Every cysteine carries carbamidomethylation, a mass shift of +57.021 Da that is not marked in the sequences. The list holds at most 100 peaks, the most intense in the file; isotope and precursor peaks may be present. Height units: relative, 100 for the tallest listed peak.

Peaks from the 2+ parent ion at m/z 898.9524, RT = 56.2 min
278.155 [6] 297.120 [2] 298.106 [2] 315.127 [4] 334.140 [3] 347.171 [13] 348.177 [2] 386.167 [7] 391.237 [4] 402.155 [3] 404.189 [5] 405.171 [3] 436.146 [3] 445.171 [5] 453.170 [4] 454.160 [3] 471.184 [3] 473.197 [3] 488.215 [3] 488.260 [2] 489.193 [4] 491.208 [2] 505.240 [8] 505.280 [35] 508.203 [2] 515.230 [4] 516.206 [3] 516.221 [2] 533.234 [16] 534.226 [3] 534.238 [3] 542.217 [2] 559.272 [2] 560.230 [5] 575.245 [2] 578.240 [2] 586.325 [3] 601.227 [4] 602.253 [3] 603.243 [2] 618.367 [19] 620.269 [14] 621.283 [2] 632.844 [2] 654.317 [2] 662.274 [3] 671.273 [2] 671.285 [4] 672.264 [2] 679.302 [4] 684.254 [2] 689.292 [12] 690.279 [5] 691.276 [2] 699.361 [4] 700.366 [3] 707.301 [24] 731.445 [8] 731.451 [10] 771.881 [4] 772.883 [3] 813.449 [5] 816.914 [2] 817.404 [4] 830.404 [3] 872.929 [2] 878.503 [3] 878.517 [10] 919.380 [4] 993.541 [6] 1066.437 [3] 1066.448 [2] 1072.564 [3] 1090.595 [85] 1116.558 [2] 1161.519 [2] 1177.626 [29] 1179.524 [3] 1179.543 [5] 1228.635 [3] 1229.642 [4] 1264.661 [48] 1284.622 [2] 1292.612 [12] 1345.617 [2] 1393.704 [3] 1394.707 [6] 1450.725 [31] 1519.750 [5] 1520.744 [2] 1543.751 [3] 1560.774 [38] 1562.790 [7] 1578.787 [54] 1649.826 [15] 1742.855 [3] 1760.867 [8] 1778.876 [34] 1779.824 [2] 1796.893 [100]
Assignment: FAQGESSPDFLINIMK
Reliability: 99%
Calculated monoisotopic mass: 1795.8815 Da; Mass error: +4.9 ppm; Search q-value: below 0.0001; Species: Chryseobacterium nematophagum; Neutral mass: 1795.890 Da
Annotated peaks:
278.155,y2+
391.237,y3+
505.280,y4+
618.367,y5+
731.451,y6+
878.517,y7+
993.541,y8+
1090.595,y9+
1177.626,y10+
1264.661,y11+
1393.704,y12+
1450.725,y13+
1578.787,y14+
1649.826,y15+
347.171,b3+
404.189,b4+
533.234,b5+
620.269,b6+
707.301,b7+
919.380,b9+
1066.448,b10+
1179.524,b11+
1292.612,b12+
1519.750,b14+
488.260,y4-NH3+
1560.774,y14-H2O+
515.230,b5-H2O+
516.206,b5-NH3+
602.253,b6-H2O+
603.243,b6-NH3+
689.292,b7-H2O+
690.279,b7-NH3+
1161.519,b11-H2O+
505.240,a5+
679.302,a7+
1796.893,precursor+
297.120,internal QGE-H2O
315.127,internal QGE
386.167,internal AQGE
586.325,internal PDFLI
700.366,internal PDFLIN
348.177,b3+ isotope
534.238,b5+ isotope
691.276,b7-NH3+ isotope
1520.744,b14+ isotope

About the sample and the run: Organism: Chryseobacterium nematophagum. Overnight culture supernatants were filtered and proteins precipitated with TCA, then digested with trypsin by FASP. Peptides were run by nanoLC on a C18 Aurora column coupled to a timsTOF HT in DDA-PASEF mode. Experimental condition: material: culture supernatant (secreted proteins); time: overnight culture; extract: TCA precipitation. Enzyme used for proteolysis: trypsin. The mass spectrometer used for acquisition was timsTOF HT.